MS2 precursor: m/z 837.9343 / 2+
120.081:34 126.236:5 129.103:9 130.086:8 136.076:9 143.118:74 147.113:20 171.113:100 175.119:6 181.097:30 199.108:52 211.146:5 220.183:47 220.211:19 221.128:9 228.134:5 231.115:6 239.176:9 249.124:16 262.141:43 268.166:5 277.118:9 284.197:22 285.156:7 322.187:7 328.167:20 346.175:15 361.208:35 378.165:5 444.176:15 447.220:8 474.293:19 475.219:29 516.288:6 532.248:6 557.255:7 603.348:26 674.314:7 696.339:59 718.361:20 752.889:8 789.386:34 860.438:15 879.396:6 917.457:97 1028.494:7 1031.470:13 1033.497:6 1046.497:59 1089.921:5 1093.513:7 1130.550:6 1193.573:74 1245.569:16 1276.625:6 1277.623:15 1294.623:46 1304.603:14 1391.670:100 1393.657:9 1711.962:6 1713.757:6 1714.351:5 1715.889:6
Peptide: GILPTFEGAADEIVDK
Confidence in the match: near certain
Formula: C75H119N17O26
Species: Drosophila melanogaster
Measured neutral mass: 1673.854 Da
Specificity: one end was not made by the enzyme
Order not shown by the fragments: G1-I2, D11-E12
Annotation: 120.081 (imm(F)), 129.103 (y1-H2O+), 130.086 (y1-NH3+), 143.118 (a2+), 147.113 (y1+), 171.113 (b2+), 181.097 (internal-PT-H2O), 199.108 (internal-PT), 211.146 (internal-LP), 221.128 (internal-TF-CO), 231.115 (internal-TF-H2O), 249.124 (internal-TF), 262.141 (y2+), 277.118 (internal-FE), 284.197 (b3+), 328.167 (internal-PTF-H2O), 346.175 (internal-PTF), 361.208 (y3+), 378.165 (internal-TFE), 474.293 (y4+), 475.219 (internal-PTFE), 696.339 (y13++), 718.361 (y6+), 860.438 (y8+), 917.457 (y9+), 1028.494 (y10-H2O+), 1046.497 (y10+), 1193.573 (y11+), 1294.623 (y12+), 1391.670 (y13+)

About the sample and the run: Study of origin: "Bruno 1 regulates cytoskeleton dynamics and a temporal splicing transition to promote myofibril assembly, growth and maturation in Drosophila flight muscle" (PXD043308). The sample was sourced from Drosophila melanogaster. Digestion protease: trypsin. Instrument: Q Exactive HF (fragmentation by HCD).